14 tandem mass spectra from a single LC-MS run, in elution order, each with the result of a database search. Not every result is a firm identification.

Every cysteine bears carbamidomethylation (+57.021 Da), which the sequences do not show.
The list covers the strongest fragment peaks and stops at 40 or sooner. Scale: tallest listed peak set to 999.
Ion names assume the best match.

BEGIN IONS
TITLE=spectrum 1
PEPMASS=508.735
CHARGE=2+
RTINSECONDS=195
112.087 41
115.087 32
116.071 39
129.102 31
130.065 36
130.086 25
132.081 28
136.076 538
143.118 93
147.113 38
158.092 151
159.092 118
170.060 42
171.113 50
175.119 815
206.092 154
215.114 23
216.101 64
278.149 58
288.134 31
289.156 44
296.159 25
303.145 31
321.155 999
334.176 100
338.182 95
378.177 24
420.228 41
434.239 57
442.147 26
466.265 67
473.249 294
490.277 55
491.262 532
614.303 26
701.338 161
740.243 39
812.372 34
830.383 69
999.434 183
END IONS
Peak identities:
147.113: y1
420.228: y3
614.303: y5
701.338: y6
830.383: y7
129.102: y1-H2O
130.086: y1-NH3
812.372: y7-H2O
288.134: a2
159.092: Imm-W
Assignment: WESGHCLK (fairly confident, 90%)
Molecular formula: C44H65N13O13S
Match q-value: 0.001

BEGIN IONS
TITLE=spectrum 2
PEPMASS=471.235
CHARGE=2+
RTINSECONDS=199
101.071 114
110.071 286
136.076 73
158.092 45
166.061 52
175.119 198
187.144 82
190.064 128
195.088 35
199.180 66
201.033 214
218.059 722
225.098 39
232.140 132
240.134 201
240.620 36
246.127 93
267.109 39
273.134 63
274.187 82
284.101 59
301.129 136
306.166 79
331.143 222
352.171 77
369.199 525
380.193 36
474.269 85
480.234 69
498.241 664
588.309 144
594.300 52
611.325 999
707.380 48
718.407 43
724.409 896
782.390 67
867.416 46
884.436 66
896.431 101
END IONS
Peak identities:
175.119: y1
232.140: y2
369.199: y3
498.241: y4
611.325: y5
306.166: y5^2
724.409: y6
884.436: y7
218.059: b2
331.143: b3
158.092: y1-NH3
352.171: y3-NH3
480.234: y4-H2O
240.620: y4-H2O^2
594.300: y5-NH3
707.380: y6-NH3
867.416: y7-NH3
190.064: a2
195.088: int(HG)
267.109: int(EH)
380.193: int(LEH)
110.071: Imm-H
Assignment: GCLLEHGR (confident, 99%)
Molecular formula: C38H64N14O12S
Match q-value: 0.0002

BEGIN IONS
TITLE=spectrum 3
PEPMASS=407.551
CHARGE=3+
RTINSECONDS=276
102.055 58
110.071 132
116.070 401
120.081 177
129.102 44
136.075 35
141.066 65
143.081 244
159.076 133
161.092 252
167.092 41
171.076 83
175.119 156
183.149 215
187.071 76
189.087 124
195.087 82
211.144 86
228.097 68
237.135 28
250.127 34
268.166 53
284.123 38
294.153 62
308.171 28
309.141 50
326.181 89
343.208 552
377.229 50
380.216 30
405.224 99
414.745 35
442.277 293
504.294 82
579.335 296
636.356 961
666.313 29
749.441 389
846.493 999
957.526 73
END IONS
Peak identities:
175.119: y1
343.208: y3
442.277: y4
579.335: y5
636.356: y6
749.441: y7
846.493: y8
189.087: b2
326.181: y3-NH3
957.526: y9-H2O
171.076: b2-H2O
228.097: b3-H2O
161.092: a2
141.066: int(TG-H2O)
159.076: int(TG)
167.092: int(GH-CO)
183.149: int(PL-CO)
187.071: int(GE)
195.087: int(GH)
211.144: int(PL)
237.135: int(HV)
268.166: int(PLG)
284.123: int(GEP)
294.153: int(GHV)
308.171: int(LGH)
405.224: int(PLGH)
504.294: int(PLGHV)
102.055: Imm-E
110.071: Imm-H
Assignment: STGEPLGHVPAR (confident, 99%)
Molecular formula: C52H85N17O17
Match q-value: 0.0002

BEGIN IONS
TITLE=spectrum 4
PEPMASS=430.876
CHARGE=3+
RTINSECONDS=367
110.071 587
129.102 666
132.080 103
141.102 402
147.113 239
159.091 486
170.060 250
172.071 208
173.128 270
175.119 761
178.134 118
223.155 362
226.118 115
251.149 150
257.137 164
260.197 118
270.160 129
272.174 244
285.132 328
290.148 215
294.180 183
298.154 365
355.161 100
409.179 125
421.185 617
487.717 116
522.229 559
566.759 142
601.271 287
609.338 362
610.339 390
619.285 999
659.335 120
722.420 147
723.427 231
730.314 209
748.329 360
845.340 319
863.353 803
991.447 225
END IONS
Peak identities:
175.119: y1
290.148: y2
421.185: y3
522.229: y4
619.285: y5
748.329: y6
863.353: y7
991.447: y8
601.271: y5-H2O
730.314: y6-H2O
845.340: y7-H2O
487.717: y8-NH3^2
272.174: a2
159.091: Imm-W
Assignment: LWKDEPTMDR (confident, 99%)
Molecular formula: C56H87N15O18S
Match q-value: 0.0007

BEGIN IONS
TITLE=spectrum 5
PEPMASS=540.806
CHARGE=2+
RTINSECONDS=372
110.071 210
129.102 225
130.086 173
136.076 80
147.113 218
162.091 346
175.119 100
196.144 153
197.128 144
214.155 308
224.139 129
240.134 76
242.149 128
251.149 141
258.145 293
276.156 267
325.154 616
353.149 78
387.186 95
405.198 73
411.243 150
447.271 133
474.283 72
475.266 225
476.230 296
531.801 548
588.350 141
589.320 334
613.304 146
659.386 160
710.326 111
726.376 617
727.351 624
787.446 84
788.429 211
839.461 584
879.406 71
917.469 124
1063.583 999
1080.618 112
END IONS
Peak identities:
147.113: y1
276.156: y2
405.198: y3
476.230: y4
589.320: y5
726.376: y6
839.461: y7
242.149: b2
129.102: y1-H2O
130.086: y1-NH3
258.145: y2-H2O
387.186: y3-H2O
224.139: b2-H2O
474.283: b4-H2O
475.266: b4-NH3
588.350: b5-NH3
659.386: b6-NH3
787.446: b7-H2O
788.429: b7-NH3
917.469: b8-NH3
214.155: a2
531.801: parent-H2O^2
251.149: int(LH)
110.071: Imm-H
Assignment: QLLHLAEEK (confident, 99%)
Molecular formula: C48H81N13O15
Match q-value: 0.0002

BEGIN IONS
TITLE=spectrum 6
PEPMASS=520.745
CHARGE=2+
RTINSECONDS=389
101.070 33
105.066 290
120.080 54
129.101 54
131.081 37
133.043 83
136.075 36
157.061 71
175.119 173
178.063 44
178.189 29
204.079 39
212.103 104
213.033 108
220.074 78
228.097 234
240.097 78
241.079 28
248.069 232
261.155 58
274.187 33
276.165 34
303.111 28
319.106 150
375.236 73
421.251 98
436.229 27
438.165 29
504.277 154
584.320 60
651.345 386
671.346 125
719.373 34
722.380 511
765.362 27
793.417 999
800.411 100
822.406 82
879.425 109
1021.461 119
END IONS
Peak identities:
175.119: y1
276.165: y2
375.236: y3
504.277: y4
651.345: y5
722.380: y6
793.417: y7
248.069: b2
319.106: b3
220.074: a2
303.111: int(CAA)
120.080: Imm-F
133.043: Imm-C(cam)
Assignment: SCAAFEVTR (confident, 99%)
Molecular formula: C43H69N13O15S
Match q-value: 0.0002

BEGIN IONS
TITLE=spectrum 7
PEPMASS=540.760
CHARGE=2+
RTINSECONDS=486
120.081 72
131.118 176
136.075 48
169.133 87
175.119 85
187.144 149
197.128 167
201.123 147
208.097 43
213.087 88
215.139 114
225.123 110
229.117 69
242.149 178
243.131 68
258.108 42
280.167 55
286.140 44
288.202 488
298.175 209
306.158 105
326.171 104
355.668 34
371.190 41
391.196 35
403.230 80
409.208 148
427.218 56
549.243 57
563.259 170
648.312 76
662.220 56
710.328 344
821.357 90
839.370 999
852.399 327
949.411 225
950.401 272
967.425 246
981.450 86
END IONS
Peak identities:
175.119: y1
306.158: y2
549.243: y4
648.312: y5
852.399: y7
981.450: y8
229.117: b2
286.140: b3
201.123: a2
120.081: Imm-F
Assignment: VEGFVQDMR (confident, 99%)
Molecular formula: C46H73N13O15S
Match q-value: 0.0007

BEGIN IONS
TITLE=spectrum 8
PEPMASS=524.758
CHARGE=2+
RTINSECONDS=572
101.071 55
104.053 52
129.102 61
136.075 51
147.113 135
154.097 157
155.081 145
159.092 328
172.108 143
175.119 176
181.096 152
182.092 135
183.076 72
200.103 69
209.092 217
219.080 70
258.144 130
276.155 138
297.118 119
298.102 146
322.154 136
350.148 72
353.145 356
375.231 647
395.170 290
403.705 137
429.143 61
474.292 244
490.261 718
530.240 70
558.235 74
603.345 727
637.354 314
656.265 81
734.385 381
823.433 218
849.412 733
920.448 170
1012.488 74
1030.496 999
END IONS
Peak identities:
175.119: y1
375.231: y3
490.261: y4
603.345: y5
734.385: y6
849.412: y7
920.448: y8
200.103: b2
182.092: b2-H2O
183.076: b2-NH3
297.118: b3-H2O
298.102: b3-NH3
429.143: b4-NH3
656.265: b6-H2O
101.071: a1
172.108: a2
104.053: Imm-M
Assignment: QADMLDSLR (confident, 99%)
Molecular formula: C42H73N13O16S
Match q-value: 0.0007

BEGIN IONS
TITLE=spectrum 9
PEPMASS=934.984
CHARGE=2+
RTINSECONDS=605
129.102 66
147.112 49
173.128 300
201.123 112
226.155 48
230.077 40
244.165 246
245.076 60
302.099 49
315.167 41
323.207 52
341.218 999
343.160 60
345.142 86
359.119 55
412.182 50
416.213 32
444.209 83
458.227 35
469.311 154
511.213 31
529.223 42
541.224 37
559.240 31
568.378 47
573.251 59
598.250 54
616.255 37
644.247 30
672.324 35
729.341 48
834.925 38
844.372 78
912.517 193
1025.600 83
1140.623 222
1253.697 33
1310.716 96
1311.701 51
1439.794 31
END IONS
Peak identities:
147.112: y1
244.165: y2
341.218: y3
469.311: y4
568.378: y5
912.517: y8
1025.600: y9
1140.623: y10
1253.697: y11
1310.716: y12
1439.794: y13
834.925: y16^2
201.123: b2
315.167: b4
559.240: b6
616.255: b7
729.341: b8
844.372: b9
129.102: y1-H2O
226.155: y2-H2O
323.207: y3-H2O
412.182: b5-H2O
541.224: b6-H2O
598.250: b7-H2O
173.128: a2
230.077: int(GGD)
245.076: int(DE)
302.099: int(GDE)
343.160: int(QDV)
345.142: int(TQD)
359.119: int(GGDE)
444.209: int(TQDV)
Assignment: SLGGDEGLDITQDVKPPK (confident, 99%)
Molecular formula: C80H133N21O30
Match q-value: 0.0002

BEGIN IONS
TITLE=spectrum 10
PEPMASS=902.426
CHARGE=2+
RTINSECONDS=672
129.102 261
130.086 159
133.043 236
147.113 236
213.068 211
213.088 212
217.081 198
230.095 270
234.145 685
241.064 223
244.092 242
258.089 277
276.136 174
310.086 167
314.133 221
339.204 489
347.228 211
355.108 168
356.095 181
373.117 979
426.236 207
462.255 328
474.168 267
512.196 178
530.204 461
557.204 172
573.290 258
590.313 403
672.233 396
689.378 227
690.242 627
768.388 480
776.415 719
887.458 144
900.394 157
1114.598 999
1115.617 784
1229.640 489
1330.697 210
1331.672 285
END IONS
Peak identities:
147.113: y1
234.145: y2
347.228: y3
462.255: y4
590.313: y5
689.378: y6
776.415: y7
1114.598: y10
1229.640: y11
1330.697: y12
258.089: b2
373.117: b3
474.168: b4
690.242: b6
900.394: b8
129.102: y1-H2O
130.086: y1-NH3
573.290: y5-NH3
887.458: y8-NH3
355.108: b3-H2O
557.204: b5-H2O
672.233: b6-H2O
133.043: a1
230.095: a2
213.088: int(PD)
217.081: int(DT)
244.092: int(QD)
314.133: int(PDT)
339.204: int(PLQ)
426.236: int(PLQS)
Assignment: CPDTTDPLQSVQDISK (confident, 99%)
Molecular formula: C74H122N20O30S
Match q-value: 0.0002

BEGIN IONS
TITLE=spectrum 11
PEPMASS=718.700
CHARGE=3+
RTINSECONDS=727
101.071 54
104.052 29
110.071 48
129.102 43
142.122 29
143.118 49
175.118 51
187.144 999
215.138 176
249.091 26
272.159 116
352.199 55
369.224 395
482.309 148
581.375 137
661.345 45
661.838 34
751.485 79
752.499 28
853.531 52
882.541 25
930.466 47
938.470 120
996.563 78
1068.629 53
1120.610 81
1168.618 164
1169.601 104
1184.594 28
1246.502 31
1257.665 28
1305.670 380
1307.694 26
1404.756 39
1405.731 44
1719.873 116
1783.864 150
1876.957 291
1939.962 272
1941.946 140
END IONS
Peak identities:
175.118: y1
369.224: y3
482.309: y4
581.375: y5
751.485: y7
996.563: y9
1168.618: y11
1305.670: y12
1404.756: y13
1783.864: y16
1939.962: y18
215.138: b2
272.159: b3
352.199: y3-NH3
1719.873: y16-CH4SO
187.144: a2
249.091: int(M(ox)T)
104.052: Imm-M
110.071: Imm-H
Assignment: TIGVM(ox)TMVHGDNMGLVLPPR (leaning, 65%) or TIGVMTM(ox)VHGDNMGLVLPPR (doubtful, 30%)

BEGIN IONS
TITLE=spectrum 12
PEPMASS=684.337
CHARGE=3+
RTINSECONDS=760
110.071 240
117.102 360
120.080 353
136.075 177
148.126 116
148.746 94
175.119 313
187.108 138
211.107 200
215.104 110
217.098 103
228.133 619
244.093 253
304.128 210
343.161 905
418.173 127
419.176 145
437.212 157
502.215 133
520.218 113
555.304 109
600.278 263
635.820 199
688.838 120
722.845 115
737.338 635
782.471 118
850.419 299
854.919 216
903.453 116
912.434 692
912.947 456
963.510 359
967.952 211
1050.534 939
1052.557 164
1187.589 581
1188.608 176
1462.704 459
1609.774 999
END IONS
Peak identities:
175.119: y1
437.212: y3
600.278: y4
737.338: y5
850.419: y6
963.510: y7
1050.534: y8
1187.589: y9
1462.704: y12
1609.774: y13
854.919: y14^2
912.434: y15^2
228.133: b2
343.161: b3
635.820: y10-H2O^2
722.845: y12-H2O^2
967.952: y16-NH3^2
211.107: b2-NH3
187.108: int(DV-CO)
215.104: int(DV)
244.093: int(QD)
110.071: Imm-H
120.080: Imm-F
136.075: Imm-Y
Assignment: VQDVFSSTHSLLHYFDR (confident, 99%)
Molecular formula: C93H135N25O28
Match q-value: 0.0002

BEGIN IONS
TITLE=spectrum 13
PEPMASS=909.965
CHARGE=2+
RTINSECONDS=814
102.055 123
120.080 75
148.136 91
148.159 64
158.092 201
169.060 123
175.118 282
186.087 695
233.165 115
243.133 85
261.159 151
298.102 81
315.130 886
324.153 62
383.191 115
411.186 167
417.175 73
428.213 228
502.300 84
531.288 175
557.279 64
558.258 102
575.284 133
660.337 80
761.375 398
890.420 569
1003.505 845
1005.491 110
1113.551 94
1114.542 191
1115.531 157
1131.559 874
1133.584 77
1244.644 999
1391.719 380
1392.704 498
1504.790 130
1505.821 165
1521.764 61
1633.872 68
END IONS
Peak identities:
175.118: y1
531.288: y4
660.337: y5
761.375: y6
890.420: y7
1003.505: y8
1131.559: y9
1244.644: y10
1391.719: y11
1504.790: y12
186.087: b2
315.130: b3
428.213: b4
575.284: b5
1113.551: y9-H2O
1114.542: y9-NH3
169.060: b2-NH3
298.102: b3-NH3
411.186: b4-NH3
557.279: b5-H2O
558.258: b5-NH3
158.092: a2
233.165: int(LF-CO)
243.133: int(EL)
261.159: int(LF)
502.300: int(LFLQ)
102.055: Imm-E
120.080: Imm-F
Assignment: NAELFLQLETEQVER (confident, 99%)
Molecular formula: C79H127N21O28
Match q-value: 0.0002

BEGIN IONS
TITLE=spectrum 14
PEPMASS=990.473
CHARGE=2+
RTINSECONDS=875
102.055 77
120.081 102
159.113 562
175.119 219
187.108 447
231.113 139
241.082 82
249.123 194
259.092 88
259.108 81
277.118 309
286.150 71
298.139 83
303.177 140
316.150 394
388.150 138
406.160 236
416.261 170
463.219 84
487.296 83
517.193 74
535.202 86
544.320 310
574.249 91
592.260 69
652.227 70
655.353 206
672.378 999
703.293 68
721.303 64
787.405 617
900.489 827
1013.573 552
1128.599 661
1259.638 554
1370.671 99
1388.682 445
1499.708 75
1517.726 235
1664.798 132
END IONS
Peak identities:
175.119: y1
303.177: y2
416.261: y3
487.296: y4
544.320: y5
672.378: y6
787.405: y7
900.489: y8
1013.573: y9
1128.599: y10
1259.638: y11
1388.682: y12
1517.726: y13
1664.798: y14
187.108: b2
316.150: b3
463.219: b4
592.260: b5
721.303: b6
286.150: y2-NH3
655.353: y6-NH3
1370.671: y12-H2O
1499.708: y13-H2O
298.139: b3-H2O
574.249: b5-H2O
703.293: b6-H2O
159.113: a2
241.082: int(EE-H2O)
249.123: int(EF-CO)
259.092: int(EE)
259.108: int(EF-H2O)
277.118: int(EF)
388.150: int(EFE-H2O)
406.160: int(EFE)
535.202: int(EFEE)
102.055: Imm-E
120.081: Imm-F
Assignment: SVEFEEMDILDQGALQR (confident, 99%)
Molecular formula: C84H134N22O31S
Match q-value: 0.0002

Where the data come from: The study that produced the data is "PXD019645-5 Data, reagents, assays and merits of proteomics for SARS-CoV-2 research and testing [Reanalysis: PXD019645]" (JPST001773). Deep-scale proteomes of cell line models used in SARS-CoV-2 research (Calu-3, Caco-2, ACE2-transfected A549, Vero E6) and proteome changes upon viral infection of Vero E6 cells, reanalysed here. Cell lysate digested and fractionated offline (about 48 fractions); fractions analysed by LC-MS/MS on an Orbitrap Fusion Lumos, processed with MaxQuant. Digest: trypsin. Note that the instrument was Orbitrap Fusion Lumos.